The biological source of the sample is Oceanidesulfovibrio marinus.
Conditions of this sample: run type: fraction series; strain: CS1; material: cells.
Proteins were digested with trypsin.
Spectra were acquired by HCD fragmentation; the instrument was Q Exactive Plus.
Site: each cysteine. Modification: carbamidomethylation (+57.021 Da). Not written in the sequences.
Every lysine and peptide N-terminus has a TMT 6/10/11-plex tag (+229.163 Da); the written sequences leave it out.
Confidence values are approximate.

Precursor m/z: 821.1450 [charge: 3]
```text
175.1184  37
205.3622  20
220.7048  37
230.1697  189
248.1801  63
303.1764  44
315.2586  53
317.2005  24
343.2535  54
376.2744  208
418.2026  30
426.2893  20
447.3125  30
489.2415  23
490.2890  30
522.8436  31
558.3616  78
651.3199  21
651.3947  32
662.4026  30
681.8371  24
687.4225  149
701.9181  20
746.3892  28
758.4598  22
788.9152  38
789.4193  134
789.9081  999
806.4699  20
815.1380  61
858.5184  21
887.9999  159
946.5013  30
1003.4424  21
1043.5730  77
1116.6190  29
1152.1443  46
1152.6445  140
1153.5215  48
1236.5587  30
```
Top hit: SSVNESLLTGEAKPVDK
ID confidence: firm
Other contenders: -
Explained intensity: 36% | Bond coverage: 9 of 16 | Precursor neutral mass: 2460.413 Da
Assigned peaks:
  230.17 whole tag
  317.20 b1
  376.27 y1
  522.84 y5(2+)
  558.36 y6(2+)
  651.39 y8(2+)
  687.42 y4
  701.92 y9(2+)
  746.39 b5
  758.46 y10(2+)
  815.14 parent-H2O(3+)
  858.52 y12(2+)
  888.00 b13(2+)
  946.50 b7
  1043.57 b16(2+)